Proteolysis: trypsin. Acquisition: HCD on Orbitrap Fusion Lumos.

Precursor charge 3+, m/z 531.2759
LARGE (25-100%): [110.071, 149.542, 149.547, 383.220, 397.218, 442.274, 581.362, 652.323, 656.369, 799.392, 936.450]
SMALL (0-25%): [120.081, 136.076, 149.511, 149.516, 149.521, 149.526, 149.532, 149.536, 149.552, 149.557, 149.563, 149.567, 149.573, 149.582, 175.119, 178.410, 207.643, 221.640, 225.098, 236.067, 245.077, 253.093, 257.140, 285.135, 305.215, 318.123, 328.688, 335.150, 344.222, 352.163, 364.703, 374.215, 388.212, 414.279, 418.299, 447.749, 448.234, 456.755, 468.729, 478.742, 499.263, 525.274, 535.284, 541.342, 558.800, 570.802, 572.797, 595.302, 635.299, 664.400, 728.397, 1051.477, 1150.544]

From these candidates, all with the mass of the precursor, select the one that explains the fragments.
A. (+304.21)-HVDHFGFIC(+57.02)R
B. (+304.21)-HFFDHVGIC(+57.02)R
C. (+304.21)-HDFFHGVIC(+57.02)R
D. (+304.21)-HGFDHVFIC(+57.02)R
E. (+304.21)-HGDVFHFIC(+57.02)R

A, namely (+304.21)-HVDHFGFIC(+57.02)R.

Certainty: confident
Matched peaks:
110.071 H immonium
120.081 F immonium
175.119 y1
221.640 b1++
225.098 int. DH-CO
253.093 int. DH
257.140 int. HF-CO
285.135 int. HF
305.215 tag ion
318.123 y2-NH3
328.688 b3++
335.150 y2
352.163 int. VDH
388.212 b4-H2O++
397.218 b4++
414.279 a1
442.274 b1
448.234 y3
468.729 y7++
499.263 b6++
525.274 precursor-H2O+++
541.342 b2
572.797 b7++
595.302 y4
635.299 y5-NH3
652.323 y5
656.369 b3
799.392 y6
936.450 y7
1051.477 y8
1150.544 y9